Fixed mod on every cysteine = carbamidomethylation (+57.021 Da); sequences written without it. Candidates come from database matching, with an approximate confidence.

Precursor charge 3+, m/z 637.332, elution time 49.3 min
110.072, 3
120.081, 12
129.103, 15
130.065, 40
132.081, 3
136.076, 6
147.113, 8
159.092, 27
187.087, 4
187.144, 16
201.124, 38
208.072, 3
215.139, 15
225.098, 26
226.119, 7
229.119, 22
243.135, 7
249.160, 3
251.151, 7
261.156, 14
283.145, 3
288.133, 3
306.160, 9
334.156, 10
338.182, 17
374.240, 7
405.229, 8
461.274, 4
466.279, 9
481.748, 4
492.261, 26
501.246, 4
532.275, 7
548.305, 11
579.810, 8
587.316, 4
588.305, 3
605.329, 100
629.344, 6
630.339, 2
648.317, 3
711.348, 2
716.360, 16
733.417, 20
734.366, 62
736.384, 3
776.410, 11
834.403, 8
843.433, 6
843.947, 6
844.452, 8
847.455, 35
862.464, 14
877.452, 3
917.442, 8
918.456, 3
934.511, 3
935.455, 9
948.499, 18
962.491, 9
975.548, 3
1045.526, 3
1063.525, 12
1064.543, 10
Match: KSHLYFWTLEGSSLNK
Estimated probability: 0.99
Explained intensity: 71%
Cleavages seen: 12 of 15
Protein match: Echinoderm microtubule-associated protein-like 1 (EML1, O00423)
Residues: 392-407
Organism: Homo sapiens
Measured neutral mass: 1908.974 Da
Residues the ladder does not order: K1-L4
Peak assignments:
ion	m/z
Imm-H	110.07
Imm-F	120.08
y1-H2O	129.10
Imm-Y	136.08
y1	147.11
Imm-W	159.09
internal TL-CO	187.14
internal SL	201.12
internal TL	215.14
internal SH	225.10
internal LE	243.14
internal HL	251.15
y2	261.16
internal WT	288.13
internal FW-CO	306.16
internal FW	334.16
internal SHL	338.18
y3	374.24
y4	461.27
b4	466.28
b7^2	481.75
internal SHLY	501.25
b8^2	532.28
y5	548.31
b9-H2O^2	579.81
y6-H2O	587.32
y6-NH3	588.31
y6	605.33
b5	629.34
y7-H2O	716.36
y7	734.37
b6	776.41
y8	847.46
y9	948.50
b7	962.49
b8-H2O	1045.53
b8	1063.53

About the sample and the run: Sampled organism(s): Homo sapiens. Precursor fragmentation: HCD.